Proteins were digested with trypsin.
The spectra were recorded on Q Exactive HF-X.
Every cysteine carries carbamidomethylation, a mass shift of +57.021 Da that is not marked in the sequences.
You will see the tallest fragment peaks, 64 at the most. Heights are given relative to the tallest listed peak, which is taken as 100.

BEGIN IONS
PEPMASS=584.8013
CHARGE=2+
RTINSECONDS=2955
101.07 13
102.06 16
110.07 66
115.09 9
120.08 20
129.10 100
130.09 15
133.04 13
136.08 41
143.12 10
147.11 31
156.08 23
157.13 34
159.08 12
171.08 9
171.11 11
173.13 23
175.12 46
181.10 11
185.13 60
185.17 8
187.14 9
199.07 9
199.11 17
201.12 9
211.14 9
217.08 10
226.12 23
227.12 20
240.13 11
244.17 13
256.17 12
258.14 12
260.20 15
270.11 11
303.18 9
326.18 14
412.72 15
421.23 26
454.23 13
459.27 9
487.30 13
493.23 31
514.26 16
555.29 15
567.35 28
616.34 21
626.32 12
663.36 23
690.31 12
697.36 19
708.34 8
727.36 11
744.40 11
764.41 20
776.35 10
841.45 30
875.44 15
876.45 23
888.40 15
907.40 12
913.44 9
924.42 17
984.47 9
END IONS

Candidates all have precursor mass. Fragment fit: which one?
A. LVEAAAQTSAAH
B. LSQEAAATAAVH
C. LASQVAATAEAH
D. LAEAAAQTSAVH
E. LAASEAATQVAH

Option E. The b and y ions that match come to 2 for A, 3 for B, 4 for C, 5 for D and 10 for E.

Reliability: 99%
Interpreted peaks:
Q immonium: 101.07
E immonium: 102.06
H immonium: 110.07
y1: 156.08
a2: 157.13
b2: 185.13
y2: 227.12
b3: 256.17
y3: 326.18
y5: 555.29
y6: 626.32
y7: 697.36
y9: 913.44
y10: 984.47